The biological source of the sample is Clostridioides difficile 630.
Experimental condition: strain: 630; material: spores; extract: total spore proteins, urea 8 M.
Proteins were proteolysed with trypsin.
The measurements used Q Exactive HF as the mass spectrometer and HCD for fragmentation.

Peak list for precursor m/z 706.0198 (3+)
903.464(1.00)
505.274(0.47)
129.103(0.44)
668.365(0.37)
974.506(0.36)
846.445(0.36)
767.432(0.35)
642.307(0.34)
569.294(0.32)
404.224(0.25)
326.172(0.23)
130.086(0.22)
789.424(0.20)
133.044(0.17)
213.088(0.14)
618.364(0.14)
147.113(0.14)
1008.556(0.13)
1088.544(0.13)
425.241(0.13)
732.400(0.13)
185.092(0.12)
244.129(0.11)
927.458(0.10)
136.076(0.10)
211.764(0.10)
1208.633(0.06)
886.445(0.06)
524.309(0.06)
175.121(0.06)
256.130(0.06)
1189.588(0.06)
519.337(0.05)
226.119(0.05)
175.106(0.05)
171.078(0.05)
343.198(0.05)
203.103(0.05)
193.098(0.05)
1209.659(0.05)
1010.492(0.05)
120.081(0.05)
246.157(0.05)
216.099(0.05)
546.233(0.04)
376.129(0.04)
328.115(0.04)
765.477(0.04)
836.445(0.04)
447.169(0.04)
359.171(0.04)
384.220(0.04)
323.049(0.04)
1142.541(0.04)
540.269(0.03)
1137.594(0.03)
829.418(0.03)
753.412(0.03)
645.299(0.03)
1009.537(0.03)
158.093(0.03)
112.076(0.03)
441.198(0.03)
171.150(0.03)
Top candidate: KDPDIVVC(cam)TNAGGGNLTGTAR
Estimated probability: 0.99
Other candidates: n/a
Modifications: carbamidomethylation on C8
Molecular formula: C86H146N28O32S
Monoisotopic mass: 2115.0379 Da
Backbone bonds with an ion: 16 of 20
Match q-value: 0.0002
Taxon: Clostridioides difficile
Measured neutral mass: 2115.038 Da
Stretches of unproven order: K1-D2, P3-I5, G18-T19
Fragment annotation: 175.121 [y1 +R] | 246.157 [y2 +A] | 404.224 [y4 +GT] | 505.274 [y5 +T] | 618.364 [y6 +L] | 732.400 [y7 +N] | 789.424 [y8 +G] | 846.445 [y9 +G] | 903.464 [y10 +G] | 974.506 [y11 +A] | 1088.544 [y12 +N] | 1189.588 [y13 +T] | 244.129 [b2 +KD] | 569.294 [b5 +PDI] | 668.365 [b6 +V] | 767.432 [b7 +V] | 384.220 [b7++] | 927.458 [b8 +C(cam)] | 1142.541 [b10 +TN] | 158.093 [y1-NH3] | 829.418 [y9-NH3] | 886.445 [y10-NH3] | 226.119 [b2-H2O] | 326.172 [b6-NH3++] | 1010.492 [b9-H2O] | 185.092 [internal DP-CO] | 213.088 [internal DP] | 216.099 [internal TN] | 328.115 [internal DPD] | 376.129 [internal C(cam)TN] | 425.241 [internal PDIV] | 441.198 [internal DPDI] | 447.169 [internal C(cam)TNA] | 524.309 [internal PDIVV] | 133.044 [Imm-C(cam)]